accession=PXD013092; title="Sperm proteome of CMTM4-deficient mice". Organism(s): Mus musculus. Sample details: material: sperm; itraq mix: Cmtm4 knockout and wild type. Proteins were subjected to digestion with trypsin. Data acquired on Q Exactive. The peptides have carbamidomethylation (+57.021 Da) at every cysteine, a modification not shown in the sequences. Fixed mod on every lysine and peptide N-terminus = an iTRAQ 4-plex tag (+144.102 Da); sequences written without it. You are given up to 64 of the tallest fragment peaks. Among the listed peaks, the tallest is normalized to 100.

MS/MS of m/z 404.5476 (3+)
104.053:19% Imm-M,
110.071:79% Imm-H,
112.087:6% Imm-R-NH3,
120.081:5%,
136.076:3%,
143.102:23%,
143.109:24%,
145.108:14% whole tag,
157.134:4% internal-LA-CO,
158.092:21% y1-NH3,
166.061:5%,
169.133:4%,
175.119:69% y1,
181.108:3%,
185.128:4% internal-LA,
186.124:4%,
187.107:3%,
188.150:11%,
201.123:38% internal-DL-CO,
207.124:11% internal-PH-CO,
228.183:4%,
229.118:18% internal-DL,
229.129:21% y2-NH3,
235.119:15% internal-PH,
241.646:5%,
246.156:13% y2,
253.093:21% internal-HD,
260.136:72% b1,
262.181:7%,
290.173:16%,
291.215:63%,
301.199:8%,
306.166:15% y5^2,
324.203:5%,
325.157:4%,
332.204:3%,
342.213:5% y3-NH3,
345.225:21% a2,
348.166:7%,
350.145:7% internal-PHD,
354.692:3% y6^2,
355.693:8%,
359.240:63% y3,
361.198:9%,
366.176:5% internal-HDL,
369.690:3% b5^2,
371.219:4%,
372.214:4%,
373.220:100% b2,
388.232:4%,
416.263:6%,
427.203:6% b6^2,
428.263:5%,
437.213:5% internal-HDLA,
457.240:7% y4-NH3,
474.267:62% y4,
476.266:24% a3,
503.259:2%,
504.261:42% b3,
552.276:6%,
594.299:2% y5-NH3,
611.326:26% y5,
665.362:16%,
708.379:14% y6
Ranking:
1) DLMPHDLAR [99%]
Monoisotopic mass: 1210.6250 Da
Precursor mass error: -3.3 ppm
Bond coverage: 8 of 8
Protein: Trifunctional enzyme subunit beta, mitochondrial (Hadhb, Q99JY0)
Neutral mass: 1210.621 Da
Order not shown by the fragments: none